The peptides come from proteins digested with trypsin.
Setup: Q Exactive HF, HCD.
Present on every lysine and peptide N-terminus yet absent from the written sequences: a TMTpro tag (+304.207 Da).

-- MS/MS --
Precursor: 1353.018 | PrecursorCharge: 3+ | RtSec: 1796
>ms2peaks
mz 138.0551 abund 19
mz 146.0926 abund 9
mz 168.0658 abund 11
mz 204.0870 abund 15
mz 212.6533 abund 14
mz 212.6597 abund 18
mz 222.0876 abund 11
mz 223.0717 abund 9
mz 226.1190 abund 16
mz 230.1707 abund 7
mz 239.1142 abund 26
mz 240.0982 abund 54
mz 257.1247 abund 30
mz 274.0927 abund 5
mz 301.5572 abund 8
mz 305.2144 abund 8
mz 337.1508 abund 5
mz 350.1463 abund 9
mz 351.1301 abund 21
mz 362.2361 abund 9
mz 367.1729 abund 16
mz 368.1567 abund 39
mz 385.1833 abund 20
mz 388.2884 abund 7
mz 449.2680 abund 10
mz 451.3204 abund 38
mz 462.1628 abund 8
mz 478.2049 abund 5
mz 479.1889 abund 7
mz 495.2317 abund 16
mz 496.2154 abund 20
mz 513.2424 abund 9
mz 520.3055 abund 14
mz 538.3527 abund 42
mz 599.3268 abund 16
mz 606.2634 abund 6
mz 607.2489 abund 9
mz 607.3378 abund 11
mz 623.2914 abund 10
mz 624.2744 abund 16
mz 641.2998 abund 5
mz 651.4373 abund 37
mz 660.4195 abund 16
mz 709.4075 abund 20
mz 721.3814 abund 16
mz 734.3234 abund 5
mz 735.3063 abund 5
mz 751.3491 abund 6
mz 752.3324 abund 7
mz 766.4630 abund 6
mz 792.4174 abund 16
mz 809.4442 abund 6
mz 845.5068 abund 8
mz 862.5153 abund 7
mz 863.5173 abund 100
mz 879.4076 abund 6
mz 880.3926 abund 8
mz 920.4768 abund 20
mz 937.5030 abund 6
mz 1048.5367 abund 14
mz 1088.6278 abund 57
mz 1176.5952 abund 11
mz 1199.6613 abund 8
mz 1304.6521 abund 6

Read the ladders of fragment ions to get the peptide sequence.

Precursor neutral mass is 4056.032 Da (m/z 1353.018, charge state 3+).

y series, read from the C-terminus, starting from water plus a proton (19.018):
y1 451.3204: +432.3026 = K(+304.21)
y2 538.3527: +87.0323 = S
y3 651.4373: +113.0846 = L/I
y4 766.4630: +115.0257 = D
y5 863.5173: +97.0543 = P
y7 1088.6278: +225.1105 = a gap that could be P + Q
Remainder from the last y ion to MH+: 2968.41 = an unresolved gap

From the N-terminus, the b series, with one proton (1.007) as its origin:
b1 362.2361: +361.2288 = G with the terminal +304.21
b2 449.2680: +87.0319 = S
b3 520.3055: +71.0375 = A
b4 607.3378: +87.0323 = S
b5 721.3814: +114.0436 = N
b6 792.4174: +71.0360 = A
b7 920.4768: +128.0594 = Q
b8 1048.5367: +128.0599 = Q
b9 1176.5952: +128.0585 = Q
b10 1304.6521: +128.0569 = Q

Joining the ladders at b 1304.6521 and y 1088.6278: 1664.77 = an unresolved gap

These steps get as far as GSASNAQQQQ<gap 1664.77><gap 225.1105>PDLSK, leaving the gaps open. L stands for leucine or isoleucine, which have the same mass.

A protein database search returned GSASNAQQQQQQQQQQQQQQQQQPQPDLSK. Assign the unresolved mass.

1664.77 Da is QQQQQQQQQQQQQ, whose residues add up to 1664.762.
225.1105 Da is PQ, whose residues add up to 225.111.
Peptide mass: 4056.025 Da (calculated).

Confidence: confident
Ions assigned:
int QP	226.1190
int QQ	257.1247
tag ion	305.2144
b1+	362.2361
int QQQ	385.1833
b2+	449.2680
y1+	451.3204
int QQQQ	513.2424
b3+	520.3055
y2+	538.3527
b4+	607.3378
y3+	651.4373
b5+	721.3814
y4+	766.4630
b6+	792.4174
y5-H2O+	845.5068
y5+	863.5173
b7+	920.4768
b8+	1048.5367
y7+	1088.6278
b9+	1176.5952
y8-NH3+	1199.6613
b10+	1304.6521